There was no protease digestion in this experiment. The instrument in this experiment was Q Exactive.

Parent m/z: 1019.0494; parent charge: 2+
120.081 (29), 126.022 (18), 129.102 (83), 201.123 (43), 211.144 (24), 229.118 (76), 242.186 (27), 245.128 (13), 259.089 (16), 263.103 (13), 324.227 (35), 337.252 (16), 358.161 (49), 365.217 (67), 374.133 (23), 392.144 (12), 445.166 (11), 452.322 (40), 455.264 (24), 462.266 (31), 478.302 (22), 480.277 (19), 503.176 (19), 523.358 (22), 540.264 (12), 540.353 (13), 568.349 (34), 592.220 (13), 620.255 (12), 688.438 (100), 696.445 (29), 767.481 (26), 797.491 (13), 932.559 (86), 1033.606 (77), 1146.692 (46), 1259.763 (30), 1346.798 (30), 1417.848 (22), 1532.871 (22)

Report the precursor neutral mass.
Using (m/z − 1.00728) × 2, the mass is 2036.084 Da.

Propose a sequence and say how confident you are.
* VEEFDASLLTPFPLLKAF, probability 99%

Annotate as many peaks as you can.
[(688.438, "y6"), (932.559, "y8"), (1033.606, "y9"), (229.118, "b2"), (365.217, "y3"), (358.161, "b3"), (1146.692, "y10"), (201.123, "a2"), (452.322, "internal-PLLK"), (324.227, "internal-PLL"), (568.349, "internal-PFPLL"), (1259.763, "y11"), (1346.798, "y12"), (120.081, "imm. F"), (696.445, "internal-PFPLLK"), (242.186, "internal-LK"), (211.144, "internal-PL"), (455.264, "internal-PFPL"), (374.133, "internal-EFD-H2O"), (478.302, "y4"), (523.358, "internal-PLLKA"), (1417.848, "y13"), (1532.871, "y14"), (263.103, "internal-FD"), (245.128, "internal-PF"), (620.255, "b5"), (392.144, "internal-EFD")]

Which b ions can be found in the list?
b2, b3 and b5.

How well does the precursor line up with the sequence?
m/z (calc) = 1019.0508; error = -1.4 ppm.

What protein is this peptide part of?
Glutathione S-transferase A1 (Gsta1, P13745), residues 167 to 184 (shared; other genes: 2).